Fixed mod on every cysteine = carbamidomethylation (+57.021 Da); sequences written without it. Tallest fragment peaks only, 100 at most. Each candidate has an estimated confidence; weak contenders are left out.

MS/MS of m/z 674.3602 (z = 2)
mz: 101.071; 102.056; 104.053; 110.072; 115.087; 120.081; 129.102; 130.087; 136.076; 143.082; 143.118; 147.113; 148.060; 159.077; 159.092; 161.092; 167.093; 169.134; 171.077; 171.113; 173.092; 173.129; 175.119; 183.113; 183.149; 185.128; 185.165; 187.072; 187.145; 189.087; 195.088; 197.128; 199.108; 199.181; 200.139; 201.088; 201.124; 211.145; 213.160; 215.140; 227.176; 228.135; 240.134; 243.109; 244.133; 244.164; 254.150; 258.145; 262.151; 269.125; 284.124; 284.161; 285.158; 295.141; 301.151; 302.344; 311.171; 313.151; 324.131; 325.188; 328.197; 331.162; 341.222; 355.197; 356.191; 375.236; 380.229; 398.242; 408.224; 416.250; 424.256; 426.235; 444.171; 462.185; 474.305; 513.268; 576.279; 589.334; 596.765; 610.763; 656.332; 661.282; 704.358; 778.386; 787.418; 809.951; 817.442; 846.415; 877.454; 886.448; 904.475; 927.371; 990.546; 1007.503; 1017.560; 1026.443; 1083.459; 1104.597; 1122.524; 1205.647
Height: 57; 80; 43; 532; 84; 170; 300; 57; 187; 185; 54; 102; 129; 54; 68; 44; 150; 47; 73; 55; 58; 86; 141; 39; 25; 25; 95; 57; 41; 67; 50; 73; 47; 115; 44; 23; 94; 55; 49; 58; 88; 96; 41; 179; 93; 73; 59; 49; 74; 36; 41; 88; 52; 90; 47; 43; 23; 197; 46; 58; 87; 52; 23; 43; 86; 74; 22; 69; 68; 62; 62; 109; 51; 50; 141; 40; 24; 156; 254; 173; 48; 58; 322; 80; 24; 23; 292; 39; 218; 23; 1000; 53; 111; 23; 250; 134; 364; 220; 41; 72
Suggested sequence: AATSLSIDDVISR
Probability correct: 99%
Runners-up: n/a
Calculated monoisotopic mass: 1346.7042 Da
Error: +1.3 ppm
Share of listed intensity explained: 34%
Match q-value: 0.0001
Observed mass: 1346.706 Da
Residues whose order the peaks leave open: none
Fragment annotation: a(2) = 115.087, b(2) = 143.082, y(1) = 175.119, b(3) = 244.133, y(2) = 262.151, b(4)-H2O = 313.151, b(4) = 331.162, y(3) = 375.236, b(5)-H2O = 426.235, y(4) = 474.305, b(6)-H2O = 513.268, y(5) = 589.334, y(6) = 704.358, y(7) = 817.442, y(8) = 904.475, y(9) = 1017.560, y(10) = 1104.597, y(11) = 1205.647

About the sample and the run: The digestion used trypsin.